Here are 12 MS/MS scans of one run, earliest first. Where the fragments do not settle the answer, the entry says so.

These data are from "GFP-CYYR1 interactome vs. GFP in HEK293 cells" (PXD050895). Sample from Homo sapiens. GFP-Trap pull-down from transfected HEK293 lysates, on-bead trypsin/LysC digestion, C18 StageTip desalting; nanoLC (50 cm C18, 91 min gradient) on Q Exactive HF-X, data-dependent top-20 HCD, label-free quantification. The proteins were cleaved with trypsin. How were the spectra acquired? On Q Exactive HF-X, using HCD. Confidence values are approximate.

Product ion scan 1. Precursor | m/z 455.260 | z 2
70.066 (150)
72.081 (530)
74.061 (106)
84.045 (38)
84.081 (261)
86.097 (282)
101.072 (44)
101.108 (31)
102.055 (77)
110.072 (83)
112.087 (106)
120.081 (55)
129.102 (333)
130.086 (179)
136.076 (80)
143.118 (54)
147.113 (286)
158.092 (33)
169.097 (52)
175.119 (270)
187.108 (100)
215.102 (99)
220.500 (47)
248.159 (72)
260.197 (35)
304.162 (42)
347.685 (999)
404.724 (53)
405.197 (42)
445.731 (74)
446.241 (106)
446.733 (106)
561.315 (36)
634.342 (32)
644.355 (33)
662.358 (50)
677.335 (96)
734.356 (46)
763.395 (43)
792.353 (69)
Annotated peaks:
m/z 129.102: y1-H2O
m/z 147.113: y1
m/z 86.097: Imm-L/I
m/z 84.081: Imm-K-NH3
m/z 130.086: y1-NH3
m/z 74.061: Imm-T
m/z 112.087: Imm-R-NH3
m/z 136.076: Imm-Y
m/z 248.159: y2
m/z 662.358: b5
m/z 101.072: Imm-Q
m/z 763.395: b6
m/z 84.045: Imm-Q-NH3
m/z 561.315: b4
m/z 644.355: b5-H2O
m/z 101.108: Imm-K
Proposed peptide: RQYLTTK
Confidence: 0.95
Calculated monoisotopic mass: 908.5080 Da
Share of listed intensity explained: 38%
Bond coverage: 3 of 6
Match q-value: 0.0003
Order not fixed by the main ion series: R1-L4

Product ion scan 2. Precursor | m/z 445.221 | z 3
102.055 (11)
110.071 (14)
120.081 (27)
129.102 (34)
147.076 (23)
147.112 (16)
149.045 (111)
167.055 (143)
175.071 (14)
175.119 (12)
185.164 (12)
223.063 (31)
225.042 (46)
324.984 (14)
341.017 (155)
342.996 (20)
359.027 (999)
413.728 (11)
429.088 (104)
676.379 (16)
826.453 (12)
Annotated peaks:
m/z 120.081: Imm-F
m/z 147.076: a2
m/z 175.071: b2
m/z 110.071: Imm-H
m/z 175.119: y1
m/z 826.453: y7
m/z 413.728: y7++
Proposed peptide: SSDAFTTQHALR
Confidence: 0.90
Calculated monoisotopic mass: 1332.6422 Da
Share of listed intensity explained: 6%
Bond coverage: 3 of 11
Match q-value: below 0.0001
Order not fixed by the main ion series: D3-F5, T6-L11

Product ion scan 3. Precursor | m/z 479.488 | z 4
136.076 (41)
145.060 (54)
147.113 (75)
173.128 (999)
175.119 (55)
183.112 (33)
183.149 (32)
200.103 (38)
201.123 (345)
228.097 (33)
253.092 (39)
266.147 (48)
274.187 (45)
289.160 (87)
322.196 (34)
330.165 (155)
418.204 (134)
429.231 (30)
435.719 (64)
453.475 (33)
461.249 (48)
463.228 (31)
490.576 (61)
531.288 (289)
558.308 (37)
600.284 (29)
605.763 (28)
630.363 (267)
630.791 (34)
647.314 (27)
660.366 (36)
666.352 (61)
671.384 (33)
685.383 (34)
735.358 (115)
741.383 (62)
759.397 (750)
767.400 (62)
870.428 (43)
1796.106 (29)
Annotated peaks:
m/z 735.358: y13++
m/z 147.113: y1
m/z 435.719: y8++
m/z 490.576: y13+++
m/z 145.060: b2
m/z 870.428: y8
m/z 228.097: b3-H2O
m/z 600.284: b12++
Proposed peptide: SGTSIPLHDHPGMHGMLK
Confidence: 0.90
Calculated monoisotopic mass: 1913.9240 Da
Share of listed intensity explained: 11%
Bond coverage: 5 of 17
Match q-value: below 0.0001
Order not fixed by the main ion series: S1-G2, T3-I5, P6-H10, P11-G12, M13-L17
Further peaks fit a co-eluting peptide: SIEVIENR (2+, m/z 480.26): y1 175.119, b2 201.123, y2 289.160, b3 330.165, y3 418.204, b4 429.231, y4 531.288, y6 759.397

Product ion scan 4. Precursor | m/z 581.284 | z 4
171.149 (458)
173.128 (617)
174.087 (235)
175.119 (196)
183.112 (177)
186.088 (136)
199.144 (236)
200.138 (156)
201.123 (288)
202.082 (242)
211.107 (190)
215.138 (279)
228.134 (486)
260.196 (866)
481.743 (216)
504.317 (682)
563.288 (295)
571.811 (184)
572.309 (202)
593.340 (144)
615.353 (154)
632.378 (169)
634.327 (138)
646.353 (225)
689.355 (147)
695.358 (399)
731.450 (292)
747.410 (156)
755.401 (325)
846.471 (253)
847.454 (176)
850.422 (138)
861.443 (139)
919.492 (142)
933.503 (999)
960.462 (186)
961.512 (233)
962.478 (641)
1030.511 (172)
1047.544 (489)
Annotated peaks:
m/z 260.196: y2
m/z 202.082: b2
m/z 174.087: a2
m/z 850.422: y7
Proposed peptide: NSNGQELEKTLEESKEMDIK
Confidence: 0.60
Further peaks fit a co-eluting peptide: INSDVQPFIK (2+, m/z 580.82): b2 228.134, y4 504.317, y5 632.378, y6 731.450, y7 846.471, y8 933.503, y9 1047.544

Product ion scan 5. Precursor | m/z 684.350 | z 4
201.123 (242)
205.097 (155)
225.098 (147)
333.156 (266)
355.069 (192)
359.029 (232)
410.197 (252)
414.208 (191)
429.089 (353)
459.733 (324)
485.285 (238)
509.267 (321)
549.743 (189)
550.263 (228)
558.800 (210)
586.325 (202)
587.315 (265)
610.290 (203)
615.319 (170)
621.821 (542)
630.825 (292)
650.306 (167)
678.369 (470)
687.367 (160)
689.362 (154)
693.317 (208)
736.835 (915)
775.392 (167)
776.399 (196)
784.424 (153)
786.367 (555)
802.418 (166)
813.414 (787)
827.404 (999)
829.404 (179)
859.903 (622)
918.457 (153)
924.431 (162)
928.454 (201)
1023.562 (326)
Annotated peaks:
m/z 827.404: y7
m/z 621.821: b12-H2O++
m/z 678.369: b13-H2O++
m/z 459.733: b8++
m/z 509.267: b9++
m/z 630.825: b12++
m/z 587.315: b11++
m/z 410.197: b7++
m/z 201.123: internal SL
m/z 550.263: internal PDSHI
m/z 558.800: b10++
m/z 928.454: y8
m/z 414.208: y7++
m/z 615.319: y5
m/z 802.418: b15-H2O++
m/z 687.367: b13++
m/z 918.457: b8
m/z 225.098: b2
Proposed peptide: HSLWGTHVVVGSIFTNATPDSHIMK
Confidence: 0.90
Calculated monoisotopic mass: 2733.3697 Da
Share of listed intensity explained: 45%
Bond coverage: 11 of 24
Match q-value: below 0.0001
Order not fixed by the main ion series: H1-S2, L3-H7, F14-A17, P19-D20, S21-K25

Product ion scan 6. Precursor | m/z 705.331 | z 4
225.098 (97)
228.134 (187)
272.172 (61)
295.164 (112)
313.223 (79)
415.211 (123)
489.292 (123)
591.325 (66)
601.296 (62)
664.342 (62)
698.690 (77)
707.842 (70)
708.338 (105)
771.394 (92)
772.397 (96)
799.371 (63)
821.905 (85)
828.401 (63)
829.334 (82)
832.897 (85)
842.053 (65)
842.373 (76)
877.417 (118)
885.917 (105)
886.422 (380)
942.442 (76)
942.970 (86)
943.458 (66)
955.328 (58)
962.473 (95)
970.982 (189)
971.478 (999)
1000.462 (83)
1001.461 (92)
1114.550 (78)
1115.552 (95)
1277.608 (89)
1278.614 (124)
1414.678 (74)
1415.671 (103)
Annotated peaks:
m/z 295.164: y2
m/z 225.098: b2
m/z 842.053: b23+++
m/z 799.371: b22+++
m/z 955.328: b10
Proposed peptide: HSAAADDDGDKWSLLLNGRDEEQYI
Confidence: 0.60
Further peaks fit a co-eluting peptide: GIGIENIHYLNDGLWHMK (3+, m/z 704.02): b3 228.134, y3 415.211, y6 771.394, y7 886.422, y8 1000.462

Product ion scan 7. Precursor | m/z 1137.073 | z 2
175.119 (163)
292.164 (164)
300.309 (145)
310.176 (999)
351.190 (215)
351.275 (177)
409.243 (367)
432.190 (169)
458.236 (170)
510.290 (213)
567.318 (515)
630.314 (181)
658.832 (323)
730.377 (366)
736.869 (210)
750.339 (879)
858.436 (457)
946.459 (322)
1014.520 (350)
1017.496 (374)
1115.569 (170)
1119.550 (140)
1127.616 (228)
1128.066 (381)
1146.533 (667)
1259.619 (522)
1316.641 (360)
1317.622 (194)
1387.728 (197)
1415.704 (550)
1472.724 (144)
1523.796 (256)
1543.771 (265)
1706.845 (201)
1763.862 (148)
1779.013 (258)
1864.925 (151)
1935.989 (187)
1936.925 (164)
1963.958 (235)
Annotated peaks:
m/z 310.176: y2
m/z 750.339: b6
m/z 1146.533: b10
m/z 1415.704: b13
m/z 1259.619: b11
m/z 567.318: y5
m/z 858.436: y8
m/z 1128.066: precursor-H2O++
m/z 1017.496: b9
m/z 409.243: y3
m/z 730.377: y6
m/z 1316.641: b12
m/z 1014.520: y10
m/z 658.832: b12++
m/z 946.459: b8
m/z 1543.771: b15
m/z 1523.796: y15
m/z 1963.958: b19
m/z 1127.616: y11
m/z 510.290: y4
m/z 736.869: b14++
m/z 1706.845: b16
m/z 630.314: b11++
m/z 458.236: b4
m/z 292.164: y2-H2O
m/z 1864.925: b18
m/z 1763.862: b17
m/z 1472.724: b14
Proposed peptide: [Acetyl]-ATSRYEPVAEIGVGAYGTVYK
Confidence: 0.99
Calculated monoisotopic mass: 2272.1376 Da
Share of listed intensity explained: 82%
Bond coverage: 14 of 20
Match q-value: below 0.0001
Order not fixed by the main ion series: A1-R4, Y5-E6, P7-V8, Y20-K21

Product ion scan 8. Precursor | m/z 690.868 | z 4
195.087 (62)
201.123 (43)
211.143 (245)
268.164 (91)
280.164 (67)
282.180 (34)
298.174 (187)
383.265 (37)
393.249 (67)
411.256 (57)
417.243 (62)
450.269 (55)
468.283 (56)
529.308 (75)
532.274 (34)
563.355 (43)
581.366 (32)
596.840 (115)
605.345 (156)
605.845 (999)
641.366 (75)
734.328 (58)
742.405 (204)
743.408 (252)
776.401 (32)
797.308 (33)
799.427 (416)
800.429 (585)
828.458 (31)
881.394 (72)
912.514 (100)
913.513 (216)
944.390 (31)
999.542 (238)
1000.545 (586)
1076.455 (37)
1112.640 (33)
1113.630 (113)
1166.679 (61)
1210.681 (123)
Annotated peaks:
m/z 529.308: y5
m/z 195.087: b2
m/z 1166.679: y11
m/z 797.308: b7
m/z 944.390: b8
m/z 828.458: y8
Proposed peptide: GHATDEWFLLSSHIPLKGIEPGSLR
Confidence: 0.90
Calculated monoisotopic mass: 2759.4395 Da
Share of listed intensity explained: 5%
Bond coverage: 6 of 24
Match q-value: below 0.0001
Order not fixed by the main ion series: G1-H2, A3-W7, L9-I14, P15-K17, G18-E20, P21-R25
Further peaks fit a co-eluting peptide: VAPLSLGPIDIER (2+, m/z 690.40): b3 268.164, y3 417.243, b5 468.283, y4 532.274, b6 581.366, y6 742.405, y7 799.427, y8 912.514, y9 999.542

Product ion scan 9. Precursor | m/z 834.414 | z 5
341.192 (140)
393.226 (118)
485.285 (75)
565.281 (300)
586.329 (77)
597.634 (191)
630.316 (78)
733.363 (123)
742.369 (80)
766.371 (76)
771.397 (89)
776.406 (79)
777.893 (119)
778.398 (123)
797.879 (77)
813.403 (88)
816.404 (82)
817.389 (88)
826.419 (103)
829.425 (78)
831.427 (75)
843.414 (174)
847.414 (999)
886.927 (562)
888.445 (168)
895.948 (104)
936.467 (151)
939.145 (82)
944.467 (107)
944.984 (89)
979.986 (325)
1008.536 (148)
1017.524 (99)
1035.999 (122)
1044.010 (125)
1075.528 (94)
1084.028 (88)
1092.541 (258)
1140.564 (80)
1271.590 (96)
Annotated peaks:
m/z 847.414: b14++
m/z 886.927: y15++
m/z 979.986: y17++
m/z 565.281: b14+++
m/z 1092.541: y19++
m/z 597.634: b15+++
m/z 843.414: y14++
m/z 936.467: y16++
m/z 341.192: y3
m/z 1044.010: y18++
m/z 778.398: y13++ isotope
m/z 733.363: y12-H2O++
m/z 777.893: y13++
m/z 944.467: b16++
m/z 895.948: b15++
m/z 771.397: y6
m/z 1084.028: y19-NH3++
m/z 1140.564: b20-NH3++
m/z 742.369: y12++
m/z 797.879: b13++
m/z 766.371: b20+++
Proposed peptide: DLFDM[Oxidation]KPFEDALRVPPPPQSVSMAEQLRGEPWFHGK
Confidence: 0.90
Calculated monoisotopic mass: 4167.0346 Da
Share of listed intensity explained: 70%
Bond coverage: 14 of 35
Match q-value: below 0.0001
Order not fixed by the main ion series: D1-R13, E25-E30, P31-F33, H34-K36

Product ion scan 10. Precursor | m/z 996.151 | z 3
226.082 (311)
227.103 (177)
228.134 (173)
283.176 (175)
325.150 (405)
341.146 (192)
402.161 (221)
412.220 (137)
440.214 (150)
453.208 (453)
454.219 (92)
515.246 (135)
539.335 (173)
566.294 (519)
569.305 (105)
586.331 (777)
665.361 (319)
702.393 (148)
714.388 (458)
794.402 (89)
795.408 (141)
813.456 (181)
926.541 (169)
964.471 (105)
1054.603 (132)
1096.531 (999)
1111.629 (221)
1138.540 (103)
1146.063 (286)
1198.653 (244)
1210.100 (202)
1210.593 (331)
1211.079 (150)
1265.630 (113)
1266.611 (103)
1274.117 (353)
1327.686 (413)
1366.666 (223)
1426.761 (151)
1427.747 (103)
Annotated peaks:
m/z 1096.531: y19++
m/z 1274.117: y22++
m/z 1210.593: y21++ isotope
m/z 1146.063: y20++
m/z 1210.100: y21++
m/z 341.146: b4
m/z 440.214: b5
m/z 412.220: a5
Proposed peptide: GGPEVQQVPAGERPLWFICSGMGTQWR
Confidence: 0.60

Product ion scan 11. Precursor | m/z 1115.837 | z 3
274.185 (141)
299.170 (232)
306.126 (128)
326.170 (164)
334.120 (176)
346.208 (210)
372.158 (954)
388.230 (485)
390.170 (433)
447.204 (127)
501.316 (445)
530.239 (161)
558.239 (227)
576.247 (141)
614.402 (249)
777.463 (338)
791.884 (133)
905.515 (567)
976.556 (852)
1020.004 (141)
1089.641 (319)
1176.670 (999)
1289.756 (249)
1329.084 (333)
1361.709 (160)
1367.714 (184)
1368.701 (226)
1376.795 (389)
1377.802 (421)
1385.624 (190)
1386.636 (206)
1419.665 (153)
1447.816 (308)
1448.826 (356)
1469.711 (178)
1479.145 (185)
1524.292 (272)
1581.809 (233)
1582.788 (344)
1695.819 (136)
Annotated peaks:
m/z 372.158: b3-H2O
m/z 390.170: b3
m/z 1329.084: y22++
m/z 299.170: internal NIA
m/z 558.239: b4-H2O
m/z 346.208: y3
m/z 1385.624: y23++
m/z 326.170: b3-CH4SO
m/z 1419.665: y12
m/z 576.247: b4
m/z 1695.819: y14
m/z 791.884: y13++
m/z 447.204: internal IM[Oxidation]W
Proposed peptide: EIM[Oxidation]WINDCEEEELLYDWSDKNTNIAQK
Confidence: 0.90
Calculated monoisotopic mass: 3344.4853 Da
Share of listed intensity explained: 28%
Bond coverage: 7 of 26
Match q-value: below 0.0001
Order not fixed by the main ion series: E1-M3, N6-L13, D16-I24, A25-K27

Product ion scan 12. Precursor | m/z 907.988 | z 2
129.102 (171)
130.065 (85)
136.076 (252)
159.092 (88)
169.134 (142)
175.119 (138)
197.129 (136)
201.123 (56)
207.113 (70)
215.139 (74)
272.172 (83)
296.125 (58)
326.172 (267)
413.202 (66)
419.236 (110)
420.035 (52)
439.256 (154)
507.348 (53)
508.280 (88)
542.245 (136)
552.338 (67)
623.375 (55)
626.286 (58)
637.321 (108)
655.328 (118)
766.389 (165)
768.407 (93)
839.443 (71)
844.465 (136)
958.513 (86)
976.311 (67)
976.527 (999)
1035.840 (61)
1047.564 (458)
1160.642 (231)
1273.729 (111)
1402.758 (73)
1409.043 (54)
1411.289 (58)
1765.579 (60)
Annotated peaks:
m/z 976.527: y8
m/z 1047.564: y9
m/z 326.172: internal PVE
m/z 136.076: Imm-Y
m/z 1160.642: y10
m/z 766.389: y6
m/z 439.256: internal PVEL
m/z 169.134: internal PV-CO
m/z 175.119: y1
m/z 542.245: b5
m/z 197.129: internal PV
m/z 655.328: b6
m/z 1273.729: y11
m/z 637.321: b6-H2O
m/z 768.407: b7
m/z 958.513: y8-H2O
m/z 1402.758: y12
m/z 839.443: b8
m/z 552.338: internal PVELL
m/z 413.202: b4
m/z 296.125: b3-H2O
m/z 623.375: internal PVELLA
Proposed peptide: DTPVELLAPLPPYFSR
Confidence: 0.90
Calculated monoisotopic mass: 1813.9614 Da
Share of listed intensity explained: 74%
Bond coverage: 7 of 15
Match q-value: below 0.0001
Order not fixed by the main ion series: D1-V4, P9-L10, P11-S15